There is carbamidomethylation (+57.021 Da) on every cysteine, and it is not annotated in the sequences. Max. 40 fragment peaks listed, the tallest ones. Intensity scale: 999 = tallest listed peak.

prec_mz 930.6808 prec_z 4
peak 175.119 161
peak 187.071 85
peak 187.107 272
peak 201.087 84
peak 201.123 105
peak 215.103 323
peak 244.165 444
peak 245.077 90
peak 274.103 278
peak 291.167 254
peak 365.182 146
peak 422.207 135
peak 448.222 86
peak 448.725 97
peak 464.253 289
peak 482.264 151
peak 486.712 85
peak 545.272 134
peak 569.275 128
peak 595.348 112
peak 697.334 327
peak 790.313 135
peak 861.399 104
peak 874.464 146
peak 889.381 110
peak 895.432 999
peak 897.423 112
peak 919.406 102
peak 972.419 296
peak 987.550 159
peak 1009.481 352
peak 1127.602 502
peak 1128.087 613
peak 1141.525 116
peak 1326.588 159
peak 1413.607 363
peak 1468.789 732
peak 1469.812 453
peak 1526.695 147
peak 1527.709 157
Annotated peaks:
291.17,y3
422.21,y4
569.28,y5
697.33,y7
895.43,y9
448.22,y9(2+)
1009.48,y10
1326.59,y13
1413.61,y14
1526.70,y15
201.12,b2
790.31,b7
889.38,b8
187.11,y2-NH3
972.42,b9-H2O
187.07,internal AD
201.09,internal AE
215.10,internal DV
245.08,internal DE
274.10,internal SAD
448.73,y9(2+) isotope
1527.71,y15 isotope
Top hit: ISDEETDVTLSADAETFQQILSGEMNPTGAFMSGK
Confidence: strong, 90%
Mods: none; Formula: C157H247N39O61S2; Monoisotopic mass: 3718.6866 Da; Error: +2.0 ppm; Matched intensity: 52%; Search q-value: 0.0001; Protein match: Sterol carrier family protein (SPO1415, Q5LTJ9); Protein positions: 44-78; Protein's organism: Ruegeria pomeroyi; Precursor neutral mass: 3718.694 Da; Stretches of unproven order: I1-S2, D3-D7, T9-I20, G23-M25, P27-T28, G29-A30, S33-K35

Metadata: The study covers Alteromonas macleodii and Ruegeria pomeroyi DSS-3. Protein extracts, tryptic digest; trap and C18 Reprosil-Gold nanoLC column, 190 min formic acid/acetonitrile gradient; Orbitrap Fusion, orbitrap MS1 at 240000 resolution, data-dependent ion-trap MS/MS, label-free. Conditions of this sample: strain: DSS-3; material: cells; medium: acetate. For digestion, trypsin was used. Data were collected on Orbitrap Fusion.